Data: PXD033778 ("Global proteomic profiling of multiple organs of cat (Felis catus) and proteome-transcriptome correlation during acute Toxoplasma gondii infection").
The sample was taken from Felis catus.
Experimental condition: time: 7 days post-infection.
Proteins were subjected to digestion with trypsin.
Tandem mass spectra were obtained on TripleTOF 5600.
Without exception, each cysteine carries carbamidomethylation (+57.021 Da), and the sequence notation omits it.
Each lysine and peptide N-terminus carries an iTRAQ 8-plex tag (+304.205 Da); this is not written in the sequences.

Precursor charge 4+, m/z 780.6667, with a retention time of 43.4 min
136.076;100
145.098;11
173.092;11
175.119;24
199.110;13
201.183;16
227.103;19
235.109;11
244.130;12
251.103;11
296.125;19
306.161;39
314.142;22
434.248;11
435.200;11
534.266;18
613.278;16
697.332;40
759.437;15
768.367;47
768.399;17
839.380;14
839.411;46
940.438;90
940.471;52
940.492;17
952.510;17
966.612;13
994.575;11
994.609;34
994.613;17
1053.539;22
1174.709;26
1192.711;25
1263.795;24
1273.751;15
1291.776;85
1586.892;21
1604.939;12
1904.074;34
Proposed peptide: EKQPTVPESLADYITAAYVEMR, 0.99
Modified residues: only the fixed ones
Molecular formula: C125[13C]14H223N33[15N]2O43S
Monoisotopic mass: 3118.6470 Da
Precursor error: -3.0 ppm
From protein: DNA replication licensing factor MCM7 (MCM7, A0ABI7W5K8)
Observed mass: 3118.638 Da
Order not fixed by the main ion series: K2-Q3, P4-T5, P7-E8, L10-D12
Peak labels: 136.076 Imm-Y; 1291.776 b6; 940.471 y8; 768.367 y6; 839.411 y7; 697.332 y5; 306.161 y2; 1904.074 b12; 1174.709 b5-H2O; 1192.711 b5; 175.119 y1; 1053.539 y9; 1586.892 b9-H2O; 227.103 int PE; 534.266 y4; 994.613 b3; 613.278 int PESLAD; 759.437 b8++; 1273.751 b6-H2O; 966.612 a3; 1604.939 b9; 244.130 int TAA; 145.098 int TA-CO; 173.092 int TA; 235.109 int AY; 434.248 b1; 435.200 y3